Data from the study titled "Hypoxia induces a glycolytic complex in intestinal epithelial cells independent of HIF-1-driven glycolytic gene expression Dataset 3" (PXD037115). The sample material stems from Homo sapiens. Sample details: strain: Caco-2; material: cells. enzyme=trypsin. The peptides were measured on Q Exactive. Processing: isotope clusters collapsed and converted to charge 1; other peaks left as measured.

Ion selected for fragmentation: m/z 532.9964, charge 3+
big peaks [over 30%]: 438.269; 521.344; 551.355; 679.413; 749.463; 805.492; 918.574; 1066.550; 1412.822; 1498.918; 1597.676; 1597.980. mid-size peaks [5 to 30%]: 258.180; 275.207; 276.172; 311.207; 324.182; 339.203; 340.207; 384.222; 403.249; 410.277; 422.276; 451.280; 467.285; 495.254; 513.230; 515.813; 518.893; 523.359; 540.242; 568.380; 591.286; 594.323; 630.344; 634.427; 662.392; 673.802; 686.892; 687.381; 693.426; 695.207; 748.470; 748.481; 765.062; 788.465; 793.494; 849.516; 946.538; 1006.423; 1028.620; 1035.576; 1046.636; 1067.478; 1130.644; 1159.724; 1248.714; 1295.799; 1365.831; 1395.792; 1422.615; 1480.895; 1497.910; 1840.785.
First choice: VIS[Dehydrated]GVLQLGNIVFKK, probability 0.85; alternatively anything else, probability 0.15
Modified residues: dehydration on S3 | Formula: C76H129N19O18 | Calculated mass: 1595.9763 Da | Precursor error: -5.6 ppm | Explained intensity: 50% | Cleavages seen: 11 of 14 | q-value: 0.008 | Protein: Myosin-9 (MYH9, P35579) | Organism: Homo sapiens | Order not shown by the fragments: I2-G4
Ion assignments: 258.180 = y2-NH3, 275.207 = y2, 276.172 = internal FK, 311.207 = a4, 339.203 = b4, 384.222 = internal GNIV, 403.249 = y7 2+, 410.277 = a5, 422.276 = y3, 438.269 = b5, 451.280 = y8-NH3 2+, 521.344 = y4, 523.359 = a6, 551.355 = b6, 634.427 = y5, 662.392 = b7-NH3, 679.413 = b7, 748.470 = y6, 749.463 = y14 2+, 788.465 = y7-NH3, 805.492 = y7, 849.516 = b9, 918.574 = y8, 946.538 = b10-NH3, 1046.636 = y9, 1159.724 = y10, 1480.895 = y14-NH3, 1497.910 = y14